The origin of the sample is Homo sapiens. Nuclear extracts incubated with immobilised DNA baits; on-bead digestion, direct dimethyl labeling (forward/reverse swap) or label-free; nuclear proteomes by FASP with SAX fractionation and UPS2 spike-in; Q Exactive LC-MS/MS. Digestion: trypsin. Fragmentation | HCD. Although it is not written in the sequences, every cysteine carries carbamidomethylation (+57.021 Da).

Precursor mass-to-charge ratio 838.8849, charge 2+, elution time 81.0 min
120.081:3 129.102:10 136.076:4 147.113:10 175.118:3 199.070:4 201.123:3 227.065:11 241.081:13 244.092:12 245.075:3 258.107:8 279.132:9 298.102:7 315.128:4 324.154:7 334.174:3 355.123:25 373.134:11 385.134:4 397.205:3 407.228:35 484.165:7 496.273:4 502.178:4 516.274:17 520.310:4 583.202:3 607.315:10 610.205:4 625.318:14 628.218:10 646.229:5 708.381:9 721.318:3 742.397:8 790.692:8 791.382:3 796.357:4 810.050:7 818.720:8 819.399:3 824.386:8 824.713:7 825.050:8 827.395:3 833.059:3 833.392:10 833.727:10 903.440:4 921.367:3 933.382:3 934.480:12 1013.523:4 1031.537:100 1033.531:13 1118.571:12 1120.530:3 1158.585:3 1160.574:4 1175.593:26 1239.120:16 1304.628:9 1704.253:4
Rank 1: EDQEGSPPETSLPYK (0.99)
Chemical formula: C72H109N17O29
Matched intensity: 64%
Cleavages seen: 10 of 14
From protein: Myb-related protein B (MYBL2, P10244)
Protein positions: 277-291
Protein's organism: Homo sapiens
Fragment assignments:
120.081 3 n/a
129.102 10 y1-H2O
136.076 4 immonium Y
147.113 10 y1
175.118 3 n/a
199.070 4 n/a
201.123 3 internal SL
227.065 11 b2-H2O
241.081 13 n/a
244.092 12 internal DQ
245.075 3 b2
258.107 8 internal QE
279.132 9 n/a
298.102 7 n/a
315.128 4 internal QEG
324.154 7 internal PPE
334.174 3 n/a
355.123 25 b3-H2O
373.134 11 b3
385.134 4 n/a
397.205 3 n/a
407.228 35 y3
484.165 7 b4-H2O
496.273 4 n/a
502.178 4 b4
516.274 17 y9^2+
520.310 4 y4
583.202 3 n/a
607.315 10 n/a
610.205 4 n/a
625.318 14 internal PPETSL
628.218 10 b6-H2O
646.229 5 b6
708.381 9 y6
721.318 3 n/a
742.397 8 n/a
790.692 8 n/a
791.382 3 n/a
796.357 4 n/a
810.050 7 n/a
818.720 8 n/a
819.399 3 n/a
824.386 8 n/a
824.713 7 n/a
825.050 8 n/a
827.395 3 n/a
833.059 3 n/a
833.392 10 n/a
833.727 10 n/a
903.440 4 n/a
921.367 3 n/a
933.382 3 n/a
934.480 12 y8
1013.523 4 y9-H2O
1031.537 100 y9
1033.531 13 n/a
1118.571 12 y10
1120.530 3 n/a
1158.585 3 n/a
1160.574 4 n/a
1175.593 26 y11
1239.120 16 n/a
1304.628 9 y12
1704.253 4 n/a